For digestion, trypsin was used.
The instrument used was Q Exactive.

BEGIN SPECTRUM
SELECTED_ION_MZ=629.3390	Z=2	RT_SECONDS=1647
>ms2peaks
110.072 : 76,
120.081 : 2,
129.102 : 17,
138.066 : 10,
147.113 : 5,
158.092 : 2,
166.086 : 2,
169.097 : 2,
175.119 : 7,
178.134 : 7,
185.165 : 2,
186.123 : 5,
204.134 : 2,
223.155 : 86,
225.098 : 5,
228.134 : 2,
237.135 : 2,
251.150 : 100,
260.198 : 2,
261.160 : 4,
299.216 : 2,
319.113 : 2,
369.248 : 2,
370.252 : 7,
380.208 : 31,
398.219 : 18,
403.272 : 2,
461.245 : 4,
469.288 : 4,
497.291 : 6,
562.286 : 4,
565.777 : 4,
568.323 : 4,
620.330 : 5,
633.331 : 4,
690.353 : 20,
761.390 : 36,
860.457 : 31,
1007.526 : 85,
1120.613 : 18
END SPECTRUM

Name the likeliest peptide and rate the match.
- HLFVAGATGATGR (confidence 0.99)

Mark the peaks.
y1: 175.119
y5: 461.245
y7: 633.331
y8: 690.353
y9: 761.390
y10: 860.457
y11: 1007.526
y12: 1120.613
b2: 251.150
b3: 398.219
b4: 497.291
b5: 568.323
y1-NH3: 158.092
b3-H2O: 380.208
a2: 223.155
a4: 469.288
parent-H2O(2+): 620.330
int(VAG): 228.134
int(LF): 261.160
Imm-H: 110.072
Imm-F: 120.081

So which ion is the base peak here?
The m/z 251.150 peak is b2, meaning the first 2 residues (HL), charge 1+.

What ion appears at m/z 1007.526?
The annotation at m/z 1007.526 is y11, which stands for the last 11 residues (FVAGATGATGR), charge 1+.

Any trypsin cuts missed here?
No site was missed.

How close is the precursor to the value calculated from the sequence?
+0.7 ppm, based on a calculated m/z of 629.3386.